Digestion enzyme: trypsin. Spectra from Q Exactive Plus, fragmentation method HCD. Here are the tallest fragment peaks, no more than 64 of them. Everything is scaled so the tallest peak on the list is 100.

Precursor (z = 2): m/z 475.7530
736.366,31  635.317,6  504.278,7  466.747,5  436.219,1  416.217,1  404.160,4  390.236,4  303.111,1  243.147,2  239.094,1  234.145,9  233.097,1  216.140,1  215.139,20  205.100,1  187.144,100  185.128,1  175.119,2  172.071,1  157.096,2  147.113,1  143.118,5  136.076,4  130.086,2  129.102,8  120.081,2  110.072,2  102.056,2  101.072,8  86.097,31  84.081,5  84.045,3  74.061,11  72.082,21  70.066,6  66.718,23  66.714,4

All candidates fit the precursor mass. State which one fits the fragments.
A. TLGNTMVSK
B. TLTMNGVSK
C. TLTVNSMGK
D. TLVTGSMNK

Answer: B (TLTMNGVSK).

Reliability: 99%
Fragment annotation:
147.113 → y1+
234.145 → y2+
390.236 → y4+
504.278 → y5+
635.317 → y6+
736.366 → y7+
215.139 → b2+
129.102 → y1-H2O+
130.086 → y1-NH3+
74.061 → a1+
187.144 → a2+
466.747 → prec-H2O++
157.096 → int GV
172.071 → int NG
205.100 → int TM-CO
233.097 → int TM
303.111 → int MNG
404.160 → int TMNG
72.082 → Imm-V
84.081 → Imm-K-NH3
86.097 → Imm-L/I
216.140 → b2+ iso1